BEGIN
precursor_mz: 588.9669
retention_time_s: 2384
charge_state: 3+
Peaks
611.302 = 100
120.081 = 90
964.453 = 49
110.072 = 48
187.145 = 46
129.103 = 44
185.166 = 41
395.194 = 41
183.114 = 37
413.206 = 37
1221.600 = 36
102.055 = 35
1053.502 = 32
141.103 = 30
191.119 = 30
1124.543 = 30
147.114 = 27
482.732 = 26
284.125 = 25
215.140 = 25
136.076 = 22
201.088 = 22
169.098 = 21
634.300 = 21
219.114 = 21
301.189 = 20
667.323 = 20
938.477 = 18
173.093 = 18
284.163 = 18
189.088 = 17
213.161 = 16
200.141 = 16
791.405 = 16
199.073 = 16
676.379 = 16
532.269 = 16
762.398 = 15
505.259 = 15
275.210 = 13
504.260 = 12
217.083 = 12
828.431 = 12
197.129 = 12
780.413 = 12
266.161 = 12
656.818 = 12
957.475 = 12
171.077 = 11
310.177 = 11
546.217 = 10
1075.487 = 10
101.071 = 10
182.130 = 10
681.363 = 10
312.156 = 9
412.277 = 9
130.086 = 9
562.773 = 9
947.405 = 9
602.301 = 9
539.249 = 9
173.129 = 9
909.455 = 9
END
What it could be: {"ESITIPADFDYTHKK": "99%"}
Modified residues: none
Formula: C80H121N19O26
Theoretical neutral mass: 1763.8730 Da
Cleavages seen: 9 of 14
Protein: Elongation factor G, mitochondrial (MEF1, P25039)
Protein's organism: Saccharomyces cerevisiae
Peak identities: 147.114 is y1 | 275.210 is y2 | 676.379 is y5 | 791.405 is y6 | 938.477 is y7 | 1053.502 is y8 | 1124.543 is y9 | 562.773 is y9++ | 1221.600 is y10 | 611.302 is y10++ | 217.083 is b2 | 129.103 is y1-H2O | 130.086 is y1-NH3 | 602.301 is y10-H2O++ | 199.073 is b2-H2O | 312.156 is b3-H2O | 413.206 is b4-H2O | 102.055 is a1 | 189.088 is a2 | 141.103 is internal PA-CO | 169.098 is internal PA | 187.145 is internal IT-CO | 197.129 is internal IT-H2O | 215.140 is internal IT | 266.161 is internal HK | 284.125 is internal PAD | 110.072 is H immonium | 120.081 is F immonium | 136.076 is Y immonium
Probable second peptide in the scan: QVAEELGIHSHELELYGHYK/4 at m/z 588.80, with 310.177 is y2 | 504.260 is y4 | 667.323 is y5 | 780.413 is y6 | 909.455 is y7

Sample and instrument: The sample was prepared from Saccharomyces cerevisiae. The sample: material: mitochondria; genotype: wild type; method: Orbitrap Exploris 480, DDA positive mode. Digested with trypsin. The fragmentation method was HCD.